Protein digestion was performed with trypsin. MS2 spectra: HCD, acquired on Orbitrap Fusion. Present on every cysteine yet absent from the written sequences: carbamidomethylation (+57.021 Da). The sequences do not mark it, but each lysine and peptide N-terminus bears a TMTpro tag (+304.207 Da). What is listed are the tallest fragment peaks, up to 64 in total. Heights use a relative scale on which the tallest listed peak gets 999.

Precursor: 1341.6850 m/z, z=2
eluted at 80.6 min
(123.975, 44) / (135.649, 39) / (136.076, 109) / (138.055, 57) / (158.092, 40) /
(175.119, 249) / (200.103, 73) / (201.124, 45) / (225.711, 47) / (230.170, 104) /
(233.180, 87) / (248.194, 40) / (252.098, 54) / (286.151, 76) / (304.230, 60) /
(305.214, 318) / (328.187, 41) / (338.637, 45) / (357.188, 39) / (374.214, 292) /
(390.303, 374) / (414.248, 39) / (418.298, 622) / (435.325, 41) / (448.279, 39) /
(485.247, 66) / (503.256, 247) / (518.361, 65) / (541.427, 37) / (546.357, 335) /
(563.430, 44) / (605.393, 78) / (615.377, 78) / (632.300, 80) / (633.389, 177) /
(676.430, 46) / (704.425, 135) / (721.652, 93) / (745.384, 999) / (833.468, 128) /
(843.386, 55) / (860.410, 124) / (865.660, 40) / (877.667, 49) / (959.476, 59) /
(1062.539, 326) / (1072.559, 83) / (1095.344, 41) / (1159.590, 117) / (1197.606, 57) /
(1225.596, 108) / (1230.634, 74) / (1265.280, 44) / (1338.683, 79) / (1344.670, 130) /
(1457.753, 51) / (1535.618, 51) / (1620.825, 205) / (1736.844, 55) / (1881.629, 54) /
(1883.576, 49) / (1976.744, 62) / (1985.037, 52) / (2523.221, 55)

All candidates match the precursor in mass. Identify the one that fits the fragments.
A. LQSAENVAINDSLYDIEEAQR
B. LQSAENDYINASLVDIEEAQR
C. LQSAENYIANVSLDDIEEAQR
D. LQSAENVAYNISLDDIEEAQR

Candidate B: LQSAENDYINASLVDIEEAQR. Number of matched b and y ions: 11 for A, 21 for B, 11 for C and 11 for D.

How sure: 0.99
Fragment matches:
Imm-Y	136.076
y1-NH3	158.092
y1	175.119
int(AQ)	200.103
int(SL)	201.124
y2-NH3	286.151
tag ion	305.214
int(LVD)	328.187
y3-NH3	357.188
y3	374.214
a1	390.303
b1	418.298
y4-H2O	485.247
y4	503.256
a2	518.361
b2	546.357
a3	605.393
b3-H2O	615.377
y5	632.300
b3	633.389
a4	676.430
b4	704.425
y6	745.384
b5	833.468
y7-NH3	843.386
y7	860.410
y8	959.476
b7	1062.539
y9	1072.559
y10	1159.590
a8	1197.606
b8	1225.596
y11	1230.634
b9	1338.683
y12	1344.670
y13	1457.753
y14	1620.825